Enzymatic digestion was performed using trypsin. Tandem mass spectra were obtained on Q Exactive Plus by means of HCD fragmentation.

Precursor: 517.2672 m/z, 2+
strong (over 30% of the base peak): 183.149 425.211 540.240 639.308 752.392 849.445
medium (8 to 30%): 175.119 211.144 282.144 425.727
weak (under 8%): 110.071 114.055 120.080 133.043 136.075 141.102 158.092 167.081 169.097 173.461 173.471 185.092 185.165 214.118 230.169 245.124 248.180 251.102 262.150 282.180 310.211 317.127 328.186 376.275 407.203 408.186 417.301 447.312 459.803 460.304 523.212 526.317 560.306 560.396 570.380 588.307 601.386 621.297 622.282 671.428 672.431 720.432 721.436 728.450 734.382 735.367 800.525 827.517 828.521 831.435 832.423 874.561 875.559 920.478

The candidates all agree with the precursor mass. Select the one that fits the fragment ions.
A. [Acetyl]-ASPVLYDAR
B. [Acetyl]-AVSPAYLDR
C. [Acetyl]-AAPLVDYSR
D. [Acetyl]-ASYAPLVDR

Selected: C, [Acetyl]-AAPLVDYSR. Match counts for b and y ions: 3 for A, 4 for B, 11 for C and 3 for D.

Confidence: very strong, 99%
Peak identities:
mz,ion
114.055,b1
136.075,Y immonium
141.102,int. AP-CO
158.092,y1-NH3
167.081,b2-H2O
169.097,int. AP
175.119,y1
183.149,int. PL-CO
185.092,b2
211.144,int. PL
245.124,y2-NH3
251.102,int. YS
262.150,y2
282.144,b3
282.180,int. APL
310.211,int. PLV
328.186,int. LVD
407.203,y3-H2O
408.186,y3-NH3
425.211,y3
523.212,y4-NH3
540.240,y4
621.297,y5-H2O
622.282,y5-NH3
639.308,y5
734.382,y6-H2O
735.367,y6-NH3
752.392,y6
831.435,y7-H2O
832.423,y7-NH3
849.445,y7
920.478,y8